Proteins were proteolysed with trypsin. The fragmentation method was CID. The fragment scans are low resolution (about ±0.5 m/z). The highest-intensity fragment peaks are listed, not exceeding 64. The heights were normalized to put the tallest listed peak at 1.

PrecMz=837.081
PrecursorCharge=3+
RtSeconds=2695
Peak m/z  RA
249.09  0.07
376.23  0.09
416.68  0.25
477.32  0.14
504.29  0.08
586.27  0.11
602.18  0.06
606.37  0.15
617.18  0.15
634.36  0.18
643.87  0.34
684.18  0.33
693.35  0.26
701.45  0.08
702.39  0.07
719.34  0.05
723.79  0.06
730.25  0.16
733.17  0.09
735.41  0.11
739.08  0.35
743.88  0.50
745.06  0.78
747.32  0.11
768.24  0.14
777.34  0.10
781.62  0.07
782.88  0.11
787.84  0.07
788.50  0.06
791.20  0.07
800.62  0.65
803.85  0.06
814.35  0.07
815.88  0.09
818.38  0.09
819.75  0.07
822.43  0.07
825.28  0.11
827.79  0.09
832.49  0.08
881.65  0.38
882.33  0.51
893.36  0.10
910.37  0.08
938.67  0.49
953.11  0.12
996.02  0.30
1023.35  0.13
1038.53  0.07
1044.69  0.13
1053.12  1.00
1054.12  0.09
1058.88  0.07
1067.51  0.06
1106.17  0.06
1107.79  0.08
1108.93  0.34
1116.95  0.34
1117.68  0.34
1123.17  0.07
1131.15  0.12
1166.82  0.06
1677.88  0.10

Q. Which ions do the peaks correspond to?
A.
y1+ +K[TMT6plex]	376.23
y2+ +T	477.32
y3+ +E	606.37
y4+ +E	735.41
y5+ +P	832.49
y5++	416.68
y8++ +HSD	586.27
y9++ +D	643.87
y10++ +V	693.35
y11++ +T	743.88
y12++ +I	800.62
y13++ +Y	882.33
y14++ +L	938.67
y15++ +D	996.02
y16++ +N	1053.12
y17++ +Q	1116.95
y17+++	745.06
y18+++ +L	782.88
b5+	634.36
b6+ +L	747.32
b7+ +Y	910.37
b8+ +I	1023.35
b14+	1677.88
b18++	1067.51
y5-H2O+	814.35
b5-NH3+	617.18
b6-NH3+	730.25
b7-NH3+	893.36
a2+	249.09
a6+	719.34

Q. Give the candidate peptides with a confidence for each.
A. YLQNDLYITVDHSDPEETK[TMT6plex]
Estimated probability: 99%
Not ruled out: none

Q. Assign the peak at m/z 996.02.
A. The ion y15++ accounts for m/z 996.02: the last 15 residues (DLYITVDHSDPEETK), charge 2+.

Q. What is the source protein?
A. Muskelin (MKLN1, Q9UL63, Homo sapiens), residues 658 to 676 (shared; other genes: 1).

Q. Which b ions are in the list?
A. b5, b6, b7, b8, b14 and b18.